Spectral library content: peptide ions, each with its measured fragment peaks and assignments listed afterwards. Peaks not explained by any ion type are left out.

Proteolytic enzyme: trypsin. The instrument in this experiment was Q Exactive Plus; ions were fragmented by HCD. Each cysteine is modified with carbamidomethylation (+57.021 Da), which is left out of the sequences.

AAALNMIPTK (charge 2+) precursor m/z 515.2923
84.081	7	imm(K-NH3)
86.096	52	imm(L/I)
115.086	41	a2
129.102	11	y1-H2O
130.086	5	y1-NH3
143.081	64	b2
147.112	18	y1
157.133	20	AL-CO internal
171.112	3	PT-CO internal
185.127	8	AL internal
199.107	7	PT internal
214.117	40	b3
228.133	8	LN internal
246.089	9	NM internal
248.159	10	y2
299.169	9	ALN internal
299.206	4	a4
327.201	8	b4
345.211	100	y3
359.172	16	LNM internal
424.215	3	b5-NH3
430.209	7	ALNM internal
458.294	10	y4
589.334	7	y5
703.376	26	y6
816.460	9	y7
887.495	8	y8
Estimated confidence: 0.99